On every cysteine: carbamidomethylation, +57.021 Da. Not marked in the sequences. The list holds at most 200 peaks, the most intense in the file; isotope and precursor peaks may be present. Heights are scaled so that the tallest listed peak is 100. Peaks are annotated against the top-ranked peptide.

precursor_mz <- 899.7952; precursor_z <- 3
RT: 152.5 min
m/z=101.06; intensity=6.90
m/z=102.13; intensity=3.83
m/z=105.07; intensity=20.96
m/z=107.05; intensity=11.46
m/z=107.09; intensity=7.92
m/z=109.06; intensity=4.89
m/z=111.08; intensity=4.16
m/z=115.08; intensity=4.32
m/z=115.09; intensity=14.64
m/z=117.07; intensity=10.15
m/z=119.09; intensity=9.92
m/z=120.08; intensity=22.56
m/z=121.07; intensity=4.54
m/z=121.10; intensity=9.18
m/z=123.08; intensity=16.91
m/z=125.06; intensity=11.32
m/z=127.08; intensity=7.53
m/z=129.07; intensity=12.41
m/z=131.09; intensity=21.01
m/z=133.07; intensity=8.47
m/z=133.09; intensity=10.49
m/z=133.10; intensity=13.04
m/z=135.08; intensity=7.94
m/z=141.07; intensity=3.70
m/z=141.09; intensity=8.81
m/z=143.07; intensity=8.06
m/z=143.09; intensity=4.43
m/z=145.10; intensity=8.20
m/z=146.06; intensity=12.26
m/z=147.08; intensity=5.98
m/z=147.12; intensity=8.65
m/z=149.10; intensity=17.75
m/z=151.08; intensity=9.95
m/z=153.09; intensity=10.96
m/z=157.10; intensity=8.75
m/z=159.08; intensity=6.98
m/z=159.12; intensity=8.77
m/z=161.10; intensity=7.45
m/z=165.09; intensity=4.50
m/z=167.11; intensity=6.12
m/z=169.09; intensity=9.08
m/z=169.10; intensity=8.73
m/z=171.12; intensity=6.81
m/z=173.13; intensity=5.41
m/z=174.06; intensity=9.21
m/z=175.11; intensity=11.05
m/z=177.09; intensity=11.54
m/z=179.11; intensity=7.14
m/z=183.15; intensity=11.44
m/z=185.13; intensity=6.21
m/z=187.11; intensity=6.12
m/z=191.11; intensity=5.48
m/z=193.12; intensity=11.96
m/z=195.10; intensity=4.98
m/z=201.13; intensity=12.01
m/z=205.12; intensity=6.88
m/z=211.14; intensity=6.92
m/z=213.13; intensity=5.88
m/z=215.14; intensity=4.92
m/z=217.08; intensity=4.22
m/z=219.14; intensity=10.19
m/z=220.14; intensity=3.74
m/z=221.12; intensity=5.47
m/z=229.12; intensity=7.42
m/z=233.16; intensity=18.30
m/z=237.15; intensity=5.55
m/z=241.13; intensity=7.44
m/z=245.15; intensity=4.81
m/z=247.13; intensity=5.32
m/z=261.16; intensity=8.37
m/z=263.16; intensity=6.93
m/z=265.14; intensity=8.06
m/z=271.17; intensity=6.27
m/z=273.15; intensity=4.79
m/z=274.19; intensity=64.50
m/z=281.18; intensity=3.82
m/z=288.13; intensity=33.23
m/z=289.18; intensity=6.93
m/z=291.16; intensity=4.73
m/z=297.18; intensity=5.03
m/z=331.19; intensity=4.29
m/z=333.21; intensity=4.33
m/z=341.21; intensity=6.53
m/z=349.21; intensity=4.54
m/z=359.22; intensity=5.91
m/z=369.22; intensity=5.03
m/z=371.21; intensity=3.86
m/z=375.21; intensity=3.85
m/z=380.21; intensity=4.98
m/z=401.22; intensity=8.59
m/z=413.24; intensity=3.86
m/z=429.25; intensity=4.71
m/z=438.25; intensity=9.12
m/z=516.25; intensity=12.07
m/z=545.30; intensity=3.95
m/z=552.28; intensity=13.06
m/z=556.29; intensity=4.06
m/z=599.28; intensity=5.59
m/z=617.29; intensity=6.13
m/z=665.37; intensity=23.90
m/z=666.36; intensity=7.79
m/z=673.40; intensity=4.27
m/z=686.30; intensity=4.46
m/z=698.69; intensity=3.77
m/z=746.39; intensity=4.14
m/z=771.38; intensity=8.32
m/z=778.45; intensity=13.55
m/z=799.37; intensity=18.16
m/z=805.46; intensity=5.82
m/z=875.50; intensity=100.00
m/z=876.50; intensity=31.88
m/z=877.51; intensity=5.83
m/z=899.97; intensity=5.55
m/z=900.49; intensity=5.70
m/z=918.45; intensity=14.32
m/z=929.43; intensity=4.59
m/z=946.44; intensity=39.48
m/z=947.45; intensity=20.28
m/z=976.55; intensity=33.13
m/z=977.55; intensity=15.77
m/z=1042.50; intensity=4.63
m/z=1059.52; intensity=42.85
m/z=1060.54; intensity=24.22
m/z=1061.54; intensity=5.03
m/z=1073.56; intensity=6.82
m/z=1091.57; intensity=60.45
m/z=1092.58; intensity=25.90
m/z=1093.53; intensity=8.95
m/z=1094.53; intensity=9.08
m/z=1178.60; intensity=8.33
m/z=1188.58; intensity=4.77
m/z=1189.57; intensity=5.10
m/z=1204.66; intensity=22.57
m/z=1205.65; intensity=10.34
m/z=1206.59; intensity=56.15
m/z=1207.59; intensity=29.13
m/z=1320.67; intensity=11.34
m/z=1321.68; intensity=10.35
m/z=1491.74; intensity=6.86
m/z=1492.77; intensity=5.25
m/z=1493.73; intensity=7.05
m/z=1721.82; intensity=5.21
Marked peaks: 274.19 [y2 +VR]; 552.28 [y4 +YD]; 665.37 [y5 +I]; 778.45 [y6 +I]; 875.50 [y7 +P]; 438.25 [y7++]; 976.55 [y8 +T]; 1091.57 [y9 +D]; 1204.66 [y10 +L]; 746.39 [y12++ +PW[Trp->Kynurenin]]; 261.16 [b2 +IF]; 375.21 [b3 +N]; 799.37 [b7]; 946.44 [b8 +F]; 1059.52 [b9 +I]; 1206.59 [b10 +F]; 1493.73 [b12 +PW[Trp->Kynurenin]]; 1721.82 [b14 +LD]; 1073.56 [b18++]; 429.25 [y7-H2O++]; 1042.50 [b9-NH3]; 1188.58 [b10-H2O]; 1189.57 [b10-NH3]; 233.16 [a2]; 771.38 [a7]; 918.45 [a8]; 1178.60 [a10]; 183.15 [int PI-CO]; 211.14 [int PI]; 217.08 [int DT]; 288.13 [int PW[Trp->Kynurenin]]; 401.22 [int PW[Trp->Kynurenin]L]; 120.08 [immonium F]; 666.36 [y5 iso1]; 876.50 [y7 iso1]; 877.51 [y7 iso2]; 947.45 [b8 iso1]; 977.55 [y8 iso1]; 1092.58 [y9 iso1]; 1207.59 [b10 iso1]
Best candidate: IFNEGTHFIFPW[Trp->Kynurenin]LDTPIIYDVR (confidence 0.90)
Backbone bonds with an ion: 14 of 21
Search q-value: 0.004
Species: Saccharomyces cerevisiae
Measured neutral mass: 2696.364 Da

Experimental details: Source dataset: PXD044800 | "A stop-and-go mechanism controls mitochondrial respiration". The sample originates from Saccharomyces cerevisiae. Recorded for this sample: material: mitochondria. The digest was prepared with trypsin. Instrument for these spectra: Orbitrap Exploris 480.